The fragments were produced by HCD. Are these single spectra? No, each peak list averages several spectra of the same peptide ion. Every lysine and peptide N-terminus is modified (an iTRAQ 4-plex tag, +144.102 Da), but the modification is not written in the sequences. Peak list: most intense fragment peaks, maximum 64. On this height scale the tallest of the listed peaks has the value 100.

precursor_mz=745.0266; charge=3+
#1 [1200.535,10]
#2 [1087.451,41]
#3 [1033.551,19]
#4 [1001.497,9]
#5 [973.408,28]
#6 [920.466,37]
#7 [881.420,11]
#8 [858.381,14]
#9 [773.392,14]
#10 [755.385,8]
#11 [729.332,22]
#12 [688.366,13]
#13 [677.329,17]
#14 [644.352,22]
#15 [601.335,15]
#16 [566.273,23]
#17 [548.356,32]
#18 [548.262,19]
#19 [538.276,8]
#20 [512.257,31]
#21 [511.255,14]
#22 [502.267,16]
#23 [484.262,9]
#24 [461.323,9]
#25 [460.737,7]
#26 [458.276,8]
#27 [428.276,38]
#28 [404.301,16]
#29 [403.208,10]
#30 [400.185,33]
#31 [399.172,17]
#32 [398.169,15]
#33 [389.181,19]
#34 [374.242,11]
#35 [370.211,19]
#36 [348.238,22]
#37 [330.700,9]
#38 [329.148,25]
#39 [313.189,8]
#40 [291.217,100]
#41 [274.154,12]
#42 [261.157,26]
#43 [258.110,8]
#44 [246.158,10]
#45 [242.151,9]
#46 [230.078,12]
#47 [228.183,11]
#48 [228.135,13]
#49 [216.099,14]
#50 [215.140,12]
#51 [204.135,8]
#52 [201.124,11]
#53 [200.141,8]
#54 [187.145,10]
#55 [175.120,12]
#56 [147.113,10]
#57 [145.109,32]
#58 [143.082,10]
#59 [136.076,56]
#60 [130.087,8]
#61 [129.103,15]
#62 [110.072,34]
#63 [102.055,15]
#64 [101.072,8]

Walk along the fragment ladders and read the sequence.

Precursor m/z = 745.0266, charge = 3+, neutral mass = 2232.058 Da.

y series from the C-terminal end, starting value H2O + H+ (19.018):
y1 291.217: +272.199 = K(+144.10)
y2 428.276: +137.059 = H
y4 644.352: +216.076 = a gap that could be C + L/I, or D + T, or E + S
y5 773.392: +129.040 = E
y6 920.466: +147.074 = F
y7 1033.551: +113.085 = L/I
Interval from the last y ion to the full peptide (MH+): 1199.51 = a gap, not read here

With a proton (1.007) as the starting point, the b ladder from the N-terminus reads:
b 403.208: +402.201 = perhaps E + E, after taking off the terminal +144.10
b 566.273: +163.065 = Y
b 729.332: +163.059 = Y
b 858.381: +129.049 = E
b 973.408: +115.027 = D
b 1087.451: +114.043 = N
b 1200.535: +113.084 = L/I

Combined: <402.201>YYEDNLLFE<216.076>HK. These steps give only the mass of each gap. L is written for L/I.

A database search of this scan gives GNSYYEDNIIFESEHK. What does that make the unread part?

The gap of 402.201 is [iTRAQ4plex]-GNS, calculated 402.198.
The gap of 216.076 is SE, calculated 216.075.
Its calculated mass is 2232.058 Da, and the precursor gives 2232.058.

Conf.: firm, 99%
Assignments: imm. E (102.055), imm. H (110.072), imm. Y (136.076), cleaved tag (145.109), int NI-CO (200.141), int NI (228.135), int DN (230.078), int IF (261.157), y1 (291.217), int IIF (374.242), b3 (403.208), y2 (428.276), y6^2 (460.737), a4 (538.276), b4-H2O (548.262), b4 (566.273), y4 (644.352), b5 (729.332), y5-H2O (755.385), y5 (773.392), b6 (858.381), y6 (920.466), b7 (973.408), y7 (1033.551), b8 (1087.451), b9 (1200.535)